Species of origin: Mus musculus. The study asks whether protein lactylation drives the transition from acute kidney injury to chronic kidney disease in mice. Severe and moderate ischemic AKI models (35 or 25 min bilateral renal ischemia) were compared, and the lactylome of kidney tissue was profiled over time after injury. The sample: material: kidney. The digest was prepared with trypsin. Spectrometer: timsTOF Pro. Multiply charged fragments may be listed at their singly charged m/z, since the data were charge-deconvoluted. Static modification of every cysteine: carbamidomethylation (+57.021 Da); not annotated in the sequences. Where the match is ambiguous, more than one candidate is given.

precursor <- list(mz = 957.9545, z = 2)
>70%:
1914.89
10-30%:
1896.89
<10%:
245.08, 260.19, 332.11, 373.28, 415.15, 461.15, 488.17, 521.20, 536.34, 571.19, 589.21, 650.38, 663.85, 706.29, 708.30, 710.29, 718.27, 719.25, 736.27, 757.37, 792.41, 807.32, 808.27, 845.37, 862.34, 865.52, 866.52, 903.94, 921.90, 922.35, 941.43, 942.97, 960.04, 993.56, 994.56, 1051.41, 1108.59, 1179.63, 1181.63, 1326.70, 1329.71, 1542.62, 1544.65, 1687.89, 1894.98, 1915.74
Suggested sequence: TDDEQFADEK[+86.0368]NYLIK
Confidence in the match: probable, 85%
Mods: hydroxyisobutyrylation on K10
Calculated monoisotopic mass: 1913.8895 Da
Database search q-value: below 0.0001
Source protein: Calcium-binding protein 39-like (Cab39l, Q9DB16)
Protein positions: 313-327
Order not shown by the fragments: T1-D3, E9-K10, L13-K15
Fragment matches: [(373.28, "y(3) +LIK"), (536.34, "y(4) +Y"), (650.38, "y(5) +N"), (993.56, "y(7) +EK[+86.0368]"), (1108.59, "y(8) +D"), (1179.63, "y(9) +A"), (1326.70, "y(10) +F"), (663.85, "y(10)++"), (792.41, "y(12)++ +EQ"), (332.11, "b(3) +TDD"), (461.15, "b(4) +E"), (589.21, "b(5) +Q"), (736.27, "b(6) +F"), (807.32, "b(7) +A"), (922.35, "b(8) +D"), (1542.62, "b(12)"), (718.27, "b(6)-H2O"), (719.25, "b(6)-NH3"), (1914.89, "parent")]